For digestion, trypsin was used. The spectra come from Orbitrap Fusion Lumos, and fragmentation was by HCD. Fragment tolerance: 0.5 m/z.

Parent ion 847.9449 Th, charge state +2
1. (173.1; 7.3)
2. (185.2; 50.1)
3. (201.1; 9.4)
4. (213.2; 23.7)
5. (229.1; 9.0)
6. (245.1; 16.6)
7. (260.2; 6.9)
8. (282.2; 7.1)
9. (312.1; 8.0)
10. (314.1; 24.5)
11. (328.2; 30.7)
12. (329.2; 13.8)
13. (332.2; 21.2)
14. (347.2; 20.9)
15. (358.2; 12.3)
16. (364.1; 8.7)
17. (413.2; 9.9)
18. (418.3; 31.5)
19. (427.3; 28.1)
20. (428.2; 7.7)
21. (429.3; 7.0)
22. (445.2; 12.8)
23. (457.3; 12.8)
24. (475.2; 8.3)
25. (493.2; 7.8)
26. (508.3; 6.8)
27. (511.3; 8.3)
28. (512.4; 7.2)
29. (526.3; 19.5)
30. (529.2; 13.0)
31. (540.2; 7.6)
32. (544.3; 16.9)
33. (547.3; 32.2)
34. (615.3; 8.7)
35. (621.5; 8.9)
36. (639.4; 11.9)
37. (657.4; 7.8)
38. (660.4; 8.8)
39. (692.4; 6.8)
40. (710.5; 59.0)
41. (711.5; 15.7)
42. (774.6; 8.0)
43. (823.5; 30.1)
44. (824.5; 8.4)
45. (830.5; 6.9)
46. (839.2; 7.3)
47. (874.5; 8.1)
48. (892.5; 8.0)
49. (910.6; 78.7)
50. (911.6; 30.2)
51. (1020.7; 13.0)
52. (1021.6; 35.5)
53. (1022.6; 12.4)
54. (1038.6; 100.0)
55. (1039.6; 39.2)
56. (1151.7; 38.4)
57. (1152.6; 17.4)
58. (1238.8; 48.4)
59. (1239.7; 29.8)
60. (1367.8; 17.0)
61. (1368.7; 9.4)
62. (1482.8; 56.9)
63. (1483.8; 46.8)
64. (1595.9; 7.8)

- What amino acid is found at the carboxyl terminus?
  It is lysine (K).

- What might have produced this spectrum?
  {"VLDESIQSIYEASIK": 0.99}

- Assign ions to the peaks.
  * 185.2 = a2
* 213.2 = b2
* 260.2 = y2
* 328.2 = b3
* 347.2 = y3
* 418.3 = y4
* 457.3 = b4
* 526.3 = b5-H2O
* 544.3 = b5
* 547.3 = y5
* 639.4 = b6-H2O
* 657.4 = b6
* 692.4 = y6-H2O
* 710.5 = y6
* 711.5 = y6 isotope
* 823.5 = y7
* 824.5 = y7 isotope
* 839.2 = prec-H2O++
* 892.5 = y8-H2O
* 910.6 = y8
* 911.6 = y8 isotope
* 1038.6 = y9
* 1039.6 = y9 isotope
* 1151.7 = y10
* 1152.6 = y10 isotope
* 1238.8 = y11
* 1239.7 = y11 isotope
* 1367.8 = y12
* 1368.7 = y12 isotope
* 1482.8 = y13
* 1483.8 = y13 isotope
* 1595.9 = y14

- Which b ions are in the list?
  b2, b3, b4, b5 and b6.